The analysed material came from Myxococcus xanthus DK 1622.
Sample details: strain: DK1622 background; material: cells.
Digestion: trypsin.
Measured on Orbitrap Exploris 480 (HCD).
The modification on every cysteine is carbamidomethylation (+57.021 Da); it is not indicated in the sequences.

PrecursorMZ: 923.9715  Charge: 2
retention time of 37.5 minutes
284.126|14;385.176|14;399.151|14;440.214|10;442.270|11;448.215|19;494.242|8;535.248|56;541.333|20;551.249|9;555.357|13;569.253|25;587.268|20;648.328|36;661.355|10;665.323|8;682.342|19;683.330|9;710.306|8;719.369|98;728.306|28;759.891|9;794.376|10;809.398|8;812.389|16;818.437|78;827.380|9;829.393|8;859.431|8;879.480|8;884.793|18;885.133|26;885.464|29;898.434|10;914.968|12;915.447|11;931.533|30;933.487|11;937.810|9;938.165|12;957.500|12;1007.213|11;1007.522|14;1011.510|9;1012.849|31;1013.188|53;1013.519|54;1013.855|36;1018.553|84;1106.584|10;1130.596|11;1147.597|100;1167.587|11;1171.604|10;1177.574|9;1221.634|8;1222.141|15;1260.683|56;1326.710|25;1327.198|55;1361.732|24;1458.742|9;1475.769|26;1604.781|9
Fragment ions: 448.215 is y4 | 535.248 is y5 +S | 648.328 is y6 +L | 719.369 is y7 +A | 818.437 is y8 +V | 1018.553 is y10 +SL | 1147.597 is y11 +E | 1260.683 is y12 +L | 1361.732 is y13 +T | 1475.769 is y14 +N | 587.268 is b5 | 829.393 is b7 +LE | 1458.742 is y14-17 | 569.253 is b5-18 | 682.342 is b6-18 | 683.330 is b6-17 | 1011.510 is b9-18 | 914.968 is precursor-18^2
Proposed sequence: ELENTLESLVALSSEGR, firm
Theoretical neutral mass: 1845.9320 Da; Precursor mass error: -1.9 ppm; Share of listed intensity explained: 47%; Backbone bonds with an ion: 10 of 16; Protein: Sigma-54 dependent DNA-binding reponse regulator (MXAN_3811, Q1D5T0); Location: 368-384; Organism: Myxococcus xanthus; Observed mass: 1845.928 Da